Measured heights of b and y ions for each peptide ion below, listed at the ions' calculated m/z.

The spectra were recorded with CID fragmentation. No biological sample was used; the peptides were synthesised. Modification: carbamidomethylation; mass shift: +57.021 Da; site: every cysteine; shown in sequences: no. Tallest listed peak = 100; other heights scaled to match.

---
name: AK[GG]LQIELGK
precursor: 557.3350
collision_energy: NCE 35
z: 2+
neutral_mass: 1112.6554
msms:
- mz: 204.1343
  intensity: 13.0
  ion: "y2"
- mz: 314.1823
  intensity: 24.0
  ion: "b2"
- mz: 317.2183
  intensity: 20.0
  ion: "y3"
- mz: 399.2294
  intensity: 3.0
  ion: "b6++"
- mz: 427.2664
  intensity: 21.0
  ion: "b3"
- mz: 446.2609
  intensity: 26.0
  ion: "y4"
- mz: 484.2822
  intensity: 6.0
  ion: "b8++"
- mz: 521.8164
  intensity: 26.0
  ion: "y8++"
- mz: 668.4090
  intensity: 18.0
  ion: "b5"
- mz: 687.4036
  intensity: 32.0
  ion: "y6"
- mz: 797.4516
  intensity: 14.0
  ion: "b6"
- mz: 800.4876
  intensity: 100.0
  ion: "y7"
- mz: 910.5356
  intensity: 19.0
  ion: "b7"
- mz: 967.5571
  intensity: 8.0
  ion: "b8"

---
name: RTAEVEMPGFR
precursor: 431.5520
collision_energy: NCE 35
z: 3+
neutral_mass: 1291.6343
msms:
- mz: 175.1190
  intensity: 1.0
  ion: "y1"
- mz: 229.6215
  intensity: 2.0
  ion: "b4++"
- mz: 238.6344
  intensity: 46.0
  ion: "y4++"
- mz: 279.1557
  intensity: 4.0
  ion: "b5++"
- mz: 304.1547
  intensity: 23.0
  ion: "y5++"
- mz: 322.1874
  intensity: 2.0
  ion: "y2"
- mz: 329.1932
  intensity: 2.0
  ion: "b3"
- mz: 343.6770
  intensity: 18.0
  ion: "b6++"
- mz: 368.6760
  intensity: 3.0
  ion: "y6++"
- mz: 379.2088
  intensity: 8.0
  ion: "y3"
- mz: 409.1973
  intensity: 58.0
  ion: "b7++"
- mz: 418.2102
  intensity: 3.0
  ion: "y7++"
- mz: 457.7237
  intensity: 2.0
  ion: "b8++"
- mz: 458.2358
  intensity: 12.0
  ion: "b4"
- mz: 476.2616
  intensity: 100.0
  ion: "y4"
- mz: 486.2344
  intensity: 1.0
  ion: "b9++"
- mz: 557.3042
  intensity: 11.0
  ion: "b5"
- mz: 607.3021
  intensity: 18.0
  ion: "y5"
- mz: 686.3468
  intensity: 52.0
  ion: "b6"
- mz: 736.3447
  intensity: 4.0
  ion: "y6"
- mz: 817.3873
  intensity: 19.0
  ion: "b7"

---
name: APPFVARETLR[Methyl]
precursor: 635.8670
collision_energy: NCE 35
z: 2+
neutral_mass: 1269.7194
msms:
- mz: 189.1346
  intensity: 39.0
  ion: "y1"
- mz: 266.1499
  intensity: 5.0
  ion: "b3"
- mz: 302.2187
  intensity: 13.0
  ion: "y2"
- mz: 370.2161
  intensity: 3.0
  ion: "b7++"
- mz: 380.2272
  intensity: 6.0
  ion: "y6++"
- mz: 403.2664
  intensity: 48.0
  ion: "y3"
- mz: 413.2183
  intensity: 19.0
  ion: "b4"
- mz: 429.7614
  intensity: 16.0
  ion: "y7++"
- mz: 434.7374
  intensity: 8.0
  ion: "b8++"
- mz: 485.2613
  intensity: 7.0
  ion: "b9++"
- mz: 503.2956
  intensity: 19.0
  ion: "y8++"
- mz: 512.2867
  intensity: 27.0
  ion: "b5"
- mz: 532.3090
  intensity: 33.0
  ion: "y4"
- mz: 541.8033
  intensity: 17.0
  ion: "b10++"
- mz: 551.8220
  intensity: 47.0
  ion: "y9++"
- mz: 583.3239
  intensity: 25.0
  ion: "b6"
- mz: 600.3484
  intensity: 68.0
  ion: "y10++"
- mz: 688.4100
  intensity: 8.0
  ion: "y5"
- mz: 739.4250
  intensity: 19.0
  ion: "b7"
- mz: 759.4471
  intensity: 14.0
  ion: "y6"
- mz: 858.5156
  intensity: 9.0
  ion: "y7"
- mz: 868.4676
  intensity: 50.0
  ion: "b8"
- mz: 969.5153
  intensity: 20.0
  ion: "b9"
- mz: 1005.5840
  intensity: 20.0
  ion: "y8"
- mz: 1082.5994
  intensity: 100.0
  ion: "b10"
- mz: 1102.6367
  intensity: 20.0
  ion: "y9"

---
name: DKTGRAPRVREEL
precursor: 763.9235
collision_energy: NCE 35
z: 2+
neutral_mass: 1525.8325
msms:
- mz: 491.2831
  intensity: 5.0
  ion: "b9++"
- mz: 546.2882
  intensity: 1.0
  ion: "y4"
- mz: 558.2994
  intensity: 2.0
  ion: "b5"
- mz: 563.3280
  intensity: 1.0
  ion: "y9++"
- mz: 569.3336
  intensity: 51.0
  ion: "b10++"
- mz: 629.3365
  intensity: 2.0
  ion: "b6"
- mz: 633.8549
  intensity: 22.0
  ion: "b11++"
- mz: 642.3625
  intensity: 3.0
  ion: "y11++"
- mz: 645.3566
  intensity: 3.0
  ion: "y5"
- mz: 698.3762
  intensity: 37.0
  ion: "b12++"
- mz: 706.4100
  intensity: 100.0
  ion: "y12++"
- mz: 726.3893
  intensity: 2.0
  ion: "b7"
- mz: 898.5105
  intensity: 2.0
  ion: "y7"
- mz: 969.5476
  intensity: 4.0
  ion: "y8"

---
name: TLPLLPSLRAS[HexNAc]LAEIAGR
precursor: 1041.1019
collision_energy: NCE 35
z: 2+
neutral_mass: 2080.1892
msms:
- mz: 416.2616
  intensity: 12.0
  ion: "y4"
- mz: 425.2758
  intensity: 3.0
  ion: "b4"
- mz: 538.3599
  intensity: 2.0
  ion: "b5"
- mz: 545.3042
  intensity: 2.0
  ion: "y5"
- mz: 616.3413
  intensity: 1.0
  ion: "y6"
- mz: 623.8411
  intensity: 1.0
  ion: "y10++"
- mz: 680.3832
  intensity: 1.0
  ion: "y11++"
- mz: 722.4447
  intensity: 1.0
  ion: "b7"
- mz: 729.4254
  intensity: 4.0
  ion: "y7"
- mz: 772.4255
  intensity: 15.0
  ion: "y13++"
- mz: 828.9676
  intensity: 5.0
  ion: "y14++"
- mz: 833.4747
  intensity: 3.0
  ion: "b14++"
- mz: 835.5287
  intensity: 3.0
  ion: "b8"
- mz: 885.5096
  intensity: 1.0
  ion: "y15++"
- mz: 925.5353
  intensity: 6.0
  ion: "b16++"
- mz: 934.0360
  intensity: 32.0
  ion: "y16++"
- mz: 954.0460
  intensity: 2.0
  ion: "b17++"
- mz: 990.5781
  intensity: 8.0
  ion: "y17++"
- mz: 991.6299
  intensity: 7.0
  ion: "b9"
- mz: 1019.5367
  intensity: 100.0
  ion: "y8"
- mz: 1062.6670
  intensity: 1.0
  ion: "b10"
- mz: 1090.5739
  intensity: 10.0
  ion: "y9"
- mz: 1352.7784
  intensity: 2.0
  ion: "b11"
- mz: 1536.8995
  intensity: 2.0
  ion: "b13"
- mz: 1543.8439
  intensity: 6.0
  ion: "y13"
- mz: 1656.9279
  intensity: 1.0
  ion: "y14"
- mz: 1665.9421
  intensity: 20.0
  ion: "b14"
- mz: 1779.0262
  intensity: 3.0
  ion: "b15"
- mz: 1850.0634
  intensity: 5.0
  ion: "b16"
- mz: 1907.0848
  intensity: 7.0
  ion: "b17"

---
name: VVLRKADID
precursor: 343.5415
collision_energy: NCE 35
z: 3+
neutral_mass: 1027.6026
msms:
- mz: 134.0448
  intensity: 5.0
  ion: "y1"
- mz: 199.1441
  intensity: 11.0
  ion: "b2"
- mz: 247.1288
  intensity: 1.0
  ion: "y2"
- mz: 391.7478
  intensity: 6.0
  ion: "b7++"
- mz: 415.7402
  intensity: 100.0
  ion: "y7++"
- mz: 448.2898
  intensity: 16.0
  ion: "b8++"
- mz: 465.2744
  intensity: 73.0
  ion: "y8++"

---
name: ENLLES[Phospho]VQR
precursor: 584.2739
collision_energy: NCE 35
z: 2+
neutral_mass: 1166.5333
msms:
- mz: 175.1190
  intensity: 11.0
  ion: "y1"
- mz: 244.0928
  intensity: 14.0
  ion: "b2"
- mz: 285.1258
  intensity: 2.0
  ion: "y4++"
- mz: 303.1775
  intensity: 32.0
  ion: "y2"
- mz: 357.1768
  intensity: 22.0
  ion: "b3"
- mz: 402.2459
  intensity: 9.0
  ion: "y3"
- mz: 406.1891
  intensity: 9.0
  ion: "y6++"
- mz: 462.7311
  intensity: 13.0
  ion: "y7++"
- mz: 470.2609
  intensity: 14.0
  ion: "b4"
- mz: 519.7526
  intensity: 6.0
  ion: "y8++"
- mz: 569.2443
  intensity: 100.0
  ion: "y4"
- mz: 599.3035
  intensity: 8.0
  ion: "b5"
- mz: 698.2869
  intensity: 71.0
  ion: "y5"
- mz: 766.3019
  intensity: 1.0
  ion: "b6"
- mz: 811.3710
  intensity: 61.0
  ion: "y6"
- mz: 924.4550
  intensity: 15.0
  ion: "y7"
- mz: 993.4289
  intensity: 4.0
  ion: "b8"
- mz: 1038.4979
  intensity: 1.0
  ion: "y8"

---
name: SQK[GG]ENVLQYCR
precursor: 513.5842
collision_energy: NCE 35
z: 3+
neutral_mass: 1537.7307
msms:
- mz: 175.1190
  intensity: 3.0
  ion: "y1"
- mz: 216.0979
  intensity: 8.0
  ion: "b2"
- mz: 249.6101
  intensity: 2.0
  ion: "y3++"
- mz: 313.6394
  intensity: 9.0
  ion: "y4++"
- mz: 335.1496
  intensity: 7.0
  ion: "y2"
- mz: 351.1643
  intensity: 1.0
  ion: "b5++"
- mz: 370.1814
  intensity: 30.0
  ion: "y5++"
- mz: 400.6985
  intensity: 30.0
  ion: "b6++"
- mz: 419.7156
  intensity: 3.0
  ion: "y6++"
- mz: 457.2405
  intensity: 64.0
  ion: "b7++"
- mz: 458.2358
  intensity: 6.0
  ion: "b3"
- mz: 476.7371
  intensity: 7.0
  ion: "y7++"
- mz: 498.2129
  intensity: 60.0
  ion: "y3"
- mz: 521.2698
  intensity: 2.0
  ion: "b8++"
- mz: 541.2584
  intensity: 6.0
  ion: "y8++"
- mz: 587.2784
  intensity: 4.0
  ion: "b4"
- mz: 602.8015
  intensity: 4.0
  ion: "b9++"
- mz: 626.2715
  intensity: 100.0
  ion: "y4"
- mz: 662.3273
  intensity: 48.0
  ion: "y9++"
- mz: 682.8168
  intensity: 3.0
  ion: "b10++"
- mz: 701.3213
  intensity: 4.0
  ion: "b5"
- mz: 739.3556
  intensity: 30.0
  ion: "y5"
- mz: 800.3897
  intensity: 28.0
  ion: "b6"
- mz: 913.4738
  intensity: 5.0
  ion: "b7"

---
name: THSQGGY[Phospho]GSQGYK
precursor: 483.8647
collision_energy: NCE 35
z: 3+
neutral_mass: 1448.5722
msms:
- mz: 147.1128
  intensity: 7.0
  ion: "y1"
- mz: 239.1139
  intensity: 6.0
  ion: "b2"
- mz: 248.1317
  intensity: 4.0
  ion: "y4++"
- mz: 284.6273
  intensity: 12.0
  ion: "b6++"
- mz: 291.6477
  intensity: 7.0
  ion: "y5++"
- mz: 310.1761
  intensity: 6.0
  ion: "y2"
- mz: 320.1585
  intensity: 36.0
  ion: "y6++"
- mz: 326.1459
  intensity: 2.0
  ion: "b3"
- mz: 367.1976
  intensity: 34.0
  ion: "y3"
- mz: 406.1422
  intensity: 100.0
  ion: "b7++"
- mz: 434.6529
  intensity: 23.0
  ion: "b8++"
- mz: 441.6733
  intensity: 42.0
  ion: "y7++"
- mz: 454.2045
  intensity: 27.0
  ion: "b4"
- mz: 470.1840
  intensity: 52.0
  ion: "y8++"
- mz: 478.1689
  intensity: 6.0
  ion: "b9++"
- mz: 495.2562
  intensity: 12.0
  ion: "y4"
- mz: 498.6948
  intensity: 51.0
  ion: "y9++"
- mz: 511.2259
  intensity: 20.0
  ion: "b5"
- mz: 542.1982
  intensity: 15.0
  ion: "b10++"
- mz: 562.7241
  intensity: 2.0
  ion: "y10++"
- mz: 568.2474
  intensity: 23.0
  ion: "b6"
- mz: 570.7089
  intensity: 9.0
  ion: "b11++"
- mz: 582.2882
  intensity: 15.0
  ion: "y5"
- mz: 606.2401
  intensity: 5.0
  ion: "y11++"
- mz: 639.3097
  intensity: 79.0
  ion: "y6"
- mz: 652.2406
  intensity: 31.0
  ion: "b12++"
- mz: 674.7695
  intensity: 1.0
  ion: "y12++"
- mz: 811.2770
  intensity: 19.0
  ion: "b7"
- mz: 868.2985
  intensity: 4.0
  ion: "b8"
- mz: 882.3394
  intensity: 22.0
  ion: "y7"
- mz: 939.3608
  intensity: 1.0
  ion: "y8"

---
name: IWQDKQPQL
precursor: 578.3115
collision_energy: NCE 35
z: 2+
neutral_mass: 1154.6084
msms:
- mz: 260.1605
  intensity: 3.0
  ion: "y2"
- mz: 300.1707
  intensity: 51.0
  ion: "b2"
- mz: 336.1792
  intensity: 2.0
  ion: "b5++"
- mz: 357.2133
  intensity: 61.0
  ion: "y3"
- mz: 400.2085
  intensity: 1.0
  ion: "b6++"
- mz: 428.2292
  intensity: 15.0
  ion: "b3"
- mz: 428.7298
  intensity: 19.0
  ion: "y7++"
- mz: 448.7349
  intensity: 4.0
  ion: "b7++"
- mz: 485.2718
  intensity: 10.0
  ion: "y4"
- mz: 512.7642
  intensity: 100.0
  ion: "b8++"
- mz: 521.7695
  intensity: 37.0
  ion: "y8++"
- mz: 543.2562
  intensity: 12.0
  ion: "b4"
- mz: 613.3668
  intensity: 10.0
  ion: "y5"
- mz: 671.3511
  intensity: 10.0
  ion: "b5"
- mz: 728.3937
  intensity: 42.0
  ion: "y6"
- mz: 799.4097
  intensity: 69.0
  ion: "b6"
- mz: 856.4523
  intensity: 83.0
  ion: "y7"
- mz: 896.4625
  intensity: 10.0
  ion: "b7"
- mz: 1024.5210
  intensity: 3.0
  ion: "b8"
- mz: 1042.5316
  intensity: 1.0
  ion: "y8"

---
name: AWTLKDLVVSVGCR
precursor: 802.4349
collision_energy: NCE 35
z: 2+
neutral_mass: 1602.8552
msms:
- mz: 258.1237
  intensity: 6.0
  ion: "b2"
- mz: 335.1496
  intensity: 2.0
  ion: "y2"
- mz: 359.1714
  intensity: 14.0
  ion: "b3"
- mz: 392.1711
  intensity: 13.0
  ion: "y3"
- mz: 472.2554
  intensity: 3.0
  ion: "b4"
- mz: 491.2395
  intensity: 10.0
  ion: "y4"
- mz: 566.8108
  intensity: 8.0
  ion: "y10++"
- mz: 578.2715
  intensity: 47.0
  ion: "y5"
- mz: 600.3504
  intensity: 2.0
  ion: "b5"
- mz: 606.8530
  intensity: 1.0
  ion: "b11++"
- mz: 623.3528
  intensity: 9.0
  ion: "y11++"
- mz: 635.3637
  intensity: 2.0
  ion: "b12++"
- mz: 673.8766
  intensity: 29.0
  ion: "y12++"
- mz: 677.3399
  intensity: 50.0
  ion: "y6"
- mz: 715.3774
  intensity: 16.0
  ion: "b6"
- mz: 766.9163
  intensity: 7.0
  ion: "y13++"
- mz: 776.4083
  intensity: 39.0
  ion: "y7"
- mz: 828.4614
  intensity: 12.0
  ion: "b7"
- mz: 889.4924
  intensity: 34.0
  ion: "y8"
- mz: 927.5298
  intensity: 20.0
  ion: "b8"
- mz: 1004.5193
  intensity: 100.0
  ion: "y9"
- mz: 1026.5983
  intensity: 22.0
  ion: "b9"
- mz: 1113.6302
  intensity: 5.0
  ion: "b10"
- mz: 1132.6143
  intensity: 38.0
  ion: "y10"
- mz: 1212.6987
  intensity: 7.0
  ion: "b11"
- mz: 1245.6984
  intensity: 13.0
  ion: "y11"
- mz: 1269.7201
  intensity: 2.0
  ion: "b12"
- mz: 1346.7461
  intensity: 8.0
  ion: "y12"
- mz: 1429.7509
  intensity: 2.0
  ion: "b13"

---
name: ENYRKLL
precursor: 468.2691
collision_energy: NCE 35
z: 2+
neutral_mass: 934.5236
msms:
- mz: 245.1860
  intensity: 15.8
  ion: "y2"
- mz: 402.7218
  intensity: 100.0
  ion: "b6++"
- mz: 403.7478
  intensity: 31.6
  ion: "y6++"
- mz: 691.3522
  intensity: 15.8
  ion: "b5"
- mz: 692.4454
  intensity: 15.8
  ion: "y5"

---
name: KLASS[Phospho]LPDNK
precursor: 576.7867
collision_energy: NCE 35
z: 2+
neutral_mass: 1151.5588
msms:
- mz: 242.1863
  intensity: 11.0
  ion: "b2"
- mz: 261.1557
  intensity: 100.0
  ion: "y2"
- mz: 313.2234
  intensity: 12.0
  ion: "b3"
- mz: 376.1827
  intensity: 6.0
  ion: "y3"
- mz: 389.1989
  intensity: 5.0
  ion: "b7++"
- mz: 400.2554
  intensity: 7.0
  ion: "b4"
- mz: 420.6786
  intensity: 6.0
  ion: "y7++"
- mz: 456.1971
  intensity: 14.0
  ion: "y8++"
- mz: 473.2354
  intensity: 85.0
  ion: "y4"
- mz: 503.7339
  intensity: 3.0
  ion: "b9++"
- mz: 512.7392
  intensity: 18.0
  ion: "y9++"
- mz: 567.2538
  intensity: 67.0
  ion: "b5"
- mz: 586.3195
  intensity: 18.0
  ion: "y5"
- mz: 680.3379
  intensity: 23.0
  ion: "b6"
- mz: 753.3179
  intensity: 8.0
  ion: "y6"
- mz: 777.3906
  intensity: 13.0
  ion: "b7"
- mz: 840.3499
  intensity: 7.0
  ion: "y7"
- mz: 892.4176
  intensity: 71.0
  ion: "b8"
- mz: 911.3870
  intensity: 25.0
  ion: "y8"
- mz: 1006.4605
  intensity: 13.0
  ion: "b9"
- mz: 1024.4711
  intensity: 24.0
  ion: "y9"